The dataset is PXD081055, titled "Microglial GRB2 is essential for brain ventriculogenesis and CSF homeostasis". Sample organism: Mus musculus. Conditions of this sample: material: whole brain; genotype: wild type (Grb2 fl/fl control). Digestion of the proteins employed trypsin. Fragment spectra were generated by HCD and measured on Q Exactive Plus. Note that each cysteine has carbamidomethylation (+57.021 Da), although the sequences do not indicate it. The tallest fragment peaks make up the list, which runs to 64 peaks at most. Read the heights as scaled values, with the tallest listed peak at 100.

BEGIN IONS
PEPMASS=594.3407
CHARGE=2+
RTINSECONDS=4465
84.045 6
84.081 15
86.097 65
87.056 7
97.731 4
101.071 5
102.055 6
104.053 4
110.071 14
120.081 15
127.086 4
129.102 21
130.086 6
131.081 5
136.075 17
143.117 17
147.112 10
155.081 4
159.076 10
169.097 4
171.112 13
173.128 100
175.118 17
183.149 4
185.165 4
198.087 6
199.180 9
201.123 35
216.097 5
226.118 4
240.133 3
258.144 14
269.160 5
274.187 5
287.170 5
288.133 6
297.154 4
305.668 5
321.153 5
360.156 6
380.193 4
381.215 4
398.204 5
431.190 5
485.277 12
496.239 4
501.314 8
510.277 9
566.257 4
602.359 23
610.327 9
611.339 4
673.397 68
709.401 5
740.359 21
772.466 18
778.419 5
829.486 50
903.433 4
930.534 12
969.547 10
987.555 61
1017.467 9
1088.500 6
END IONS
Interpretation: SLGTGVATNLVR
Estimated confidence: firm, 99%
PTMs: none; Formula: C50H90N16O17; Monoisotopic mass: 1186.6670 Da; Explained intensity: 67%; Backbone bonds with an ion: 9 of 11; Taxon: Mus musculus; Neutral mass: 1186.667 Da
Peak labels: 86.10 is Imm-L/I | 87.06 is Imm-N | 131.08 is int GT-CO | 143.12 is int LG-CO | 159.08 is int GT | 171.11 is int LG | 173.13 is a2 | 175.12 is y1 | 198.09 is int TN-H2O | 201.12 is b2 | 216.10 is int TN | 240.13 is b3-H2O | 258.14 is b3 | 274.19 is y2 | 398.20 is b5-H2O | 485.28 is y10-H2O++ | 501.31 is y4 | 602.36 is y5 | 673.40 is y6 | 772.47 is y7 | 829.49 is y8 | 930.53 is y9 | 969.55 is y10-H2O | 987.56 is y10